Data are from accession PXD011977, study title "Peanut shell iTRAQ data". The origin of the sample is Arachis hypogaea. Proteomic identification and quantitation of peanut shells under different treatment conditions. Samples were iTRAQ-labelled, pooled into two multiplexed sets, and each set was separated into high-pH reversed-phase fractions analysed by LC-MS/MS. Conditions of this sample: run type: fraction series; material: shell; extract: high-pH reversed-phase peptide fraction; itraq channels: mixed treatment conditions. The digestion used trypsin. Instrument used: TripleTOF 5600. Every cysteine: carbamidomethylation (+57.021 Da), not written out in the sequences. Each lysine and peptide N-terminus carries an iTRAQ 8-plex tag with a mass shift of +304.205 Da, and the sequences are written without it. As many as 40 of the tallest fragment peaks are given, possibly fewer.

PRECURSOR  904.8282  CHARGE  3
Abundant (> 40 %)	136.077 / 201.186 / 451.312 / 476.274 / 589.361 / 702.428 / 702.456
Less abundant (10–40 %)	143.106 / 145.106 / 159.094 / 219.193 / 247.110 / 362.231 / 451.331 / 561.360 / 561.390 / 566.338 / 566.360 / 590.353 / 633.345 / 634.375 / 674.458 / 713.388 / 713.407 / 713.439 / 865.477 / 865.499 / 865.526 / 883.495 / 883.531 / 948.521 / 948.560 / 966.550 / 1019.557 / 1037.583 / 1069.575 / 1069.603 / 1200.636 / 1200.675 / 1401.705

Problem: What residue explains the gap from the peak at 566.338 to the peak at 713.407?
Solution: The gap amounts to 147.069; the matching residue is phenylalanine (F) at residue mass 147.068.

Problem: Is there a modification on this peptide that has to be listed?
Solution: Negative.

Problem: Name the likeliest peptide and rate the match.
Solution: GNLLYTAYGSNGQWGLFDK (99%)

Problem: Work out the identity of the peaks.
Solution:
m/z 451.31: y1
m/z 566.34: y2
m/z 713.41: y3
m/z 883.53: y5
m/z 1069.60: y6
m/z 362.23: b1
m/z 476.27: b2
m/z 589.36: b3
m/z 702.46: b4
m/z 865.50: b5
m/z 966.55: b6
m/z 1037.58: b7
m/z 1200.68: b8
m/z 948.56: b6-H2O
m/z 1019.56: b7-H2O
m/z 561.36: a3
m/z 136.08: imm(Y)
m/z 159.09: imm(W)

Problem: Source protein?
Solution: Thylakoid lumenal 29 kDa protein, chloroplastic (Ahy_B07g086175, A0A444Y967), residues 215 to 233; it is shared, with other genes numbering 1.